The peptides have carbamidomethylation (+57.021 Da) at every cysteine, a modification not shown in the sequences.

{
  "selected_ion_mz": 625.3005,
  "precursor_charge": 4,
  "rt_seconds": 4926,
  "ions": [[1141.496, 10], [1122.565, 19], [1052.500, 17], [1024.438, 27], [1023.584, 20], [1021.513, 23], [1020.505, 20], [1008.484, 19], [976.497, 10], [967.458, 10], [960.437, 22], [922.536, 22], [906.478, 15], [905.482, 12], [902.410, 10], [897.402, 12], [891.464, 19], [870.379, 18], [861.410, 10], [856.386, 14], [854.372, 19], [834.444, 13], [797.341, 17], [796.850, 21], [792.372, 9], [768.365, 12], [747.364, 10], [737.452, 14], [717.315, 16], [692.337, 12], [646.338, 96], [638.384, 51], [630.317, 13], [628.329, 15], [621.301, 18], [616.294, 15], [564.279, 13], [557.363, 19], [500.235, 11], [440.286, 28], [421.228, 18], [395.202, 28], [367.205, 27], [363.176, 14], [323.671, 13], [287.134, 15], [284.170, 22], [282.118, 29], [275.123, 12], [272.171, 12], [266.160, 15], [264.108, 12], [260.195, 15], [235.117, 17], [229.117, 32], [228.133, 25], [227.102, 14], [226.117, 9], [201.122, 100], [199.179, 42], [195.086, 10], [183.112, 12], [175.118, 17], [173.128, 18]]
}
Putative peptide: LSGHPEFEAGN[Deamidated]VHTDFIPQHHK, 0.95
Modified residues: deamidation on N11; Monoisotopic mass: 2497.1775 Da; Error: -1.8 ppm; Intensity explained: 46%; Organism: Mus musculus; Precursor neutral mass: 2497.173 Da
Labelled peaks: 284.17 [y2] | 421.23 [y3] | 646.34 [y5] | 323.67 [y5^2+] | 906.48 [y7] | 1021.51 [y8] | 1122.57 [y9] | 630.32 [y10^2+] | 1052.50 [y18^2+] | 201.12 [b2] | 395.20 [b4] | 621.30 [b6] | 768.37 [b7] | 897.40 [b8] | 796.85 [b15^2+] | 870.38 [b16^2+] | 266.16 [y2-18] | 792.37 [y14-18^2+] | 183.11 [b2-18] | 173.13 [a2] | 367.21 [a4] | 264.11 [int. SGH-18] | 282.12 [int. SGH] | 363.18 [int. PQH] | 500.24 [int. PQHH]

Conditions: Sample species: Mus musculus. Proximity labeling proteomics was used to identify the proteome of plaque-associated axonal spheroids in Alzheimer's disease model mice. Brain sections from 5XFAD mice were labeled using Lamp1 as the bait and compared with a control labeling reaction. Conditions of this sample: treatment: proximity labeling with Lamp1 bait. Proteins were proteolysed with trypsin. Setup: Q Exactive, HCD.